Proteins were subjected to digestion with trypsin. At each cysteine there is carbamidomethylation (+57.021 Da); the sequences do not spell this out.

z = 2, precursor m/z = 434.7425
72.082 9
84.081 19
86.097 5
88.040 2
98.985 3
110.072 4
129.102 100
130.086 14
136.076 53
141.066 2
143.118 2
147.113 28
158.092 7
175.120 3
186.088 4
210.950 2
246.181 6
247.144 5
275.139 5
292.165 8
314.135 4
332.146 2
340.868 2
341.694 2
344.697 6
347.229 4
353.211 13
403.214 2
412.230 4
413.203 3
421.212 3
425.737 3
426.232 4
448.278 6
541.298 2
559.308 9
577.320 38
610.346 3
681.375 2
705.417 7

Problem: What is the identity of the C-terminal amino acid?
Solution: K = lysine.

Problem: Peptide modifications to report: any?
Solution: Nope.

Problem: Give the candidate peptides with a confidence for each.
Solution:
#1 YKETTVK (99%)

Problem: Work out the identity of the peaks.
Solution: 72.08 -> immonium V, 84.08 -> immonium K-NH3, 129.10 -> y1-H2O, 130.09 -> y1-NH3, 136.08 -> immonium Y, 147.11 -> y1, 246.18 -> y2, 275.14 -> b2-NH3, 292.17 -> b2, 314.14 -> internal ETT-H2O, 332.15 -> internal ETT, 344.70 -> y6-NH3++, 347.23 -> y3, 353.21 -> y6++, 421.21 -> b3, 425.74 -> precursor-H2O++, 426.23 -> precursor-NH3++, 448.28 -> y4, 559.31 -> y5-H2O, 577.32 -> y5, 705.42 -> y6

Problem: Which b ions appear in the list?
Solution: b2 and b3.

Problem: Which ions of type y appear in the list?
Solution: y1, y2, y3, y4, y5 and y6.

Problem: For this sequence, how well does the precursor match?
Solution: The calculated value is m/z 434.7424, and the resulting error is +0.3 ppm.

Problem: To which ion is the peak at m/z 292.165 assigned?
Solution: m/z 292.165 is assigned as b2, that is, the first 2 residues (YK), charge 1+.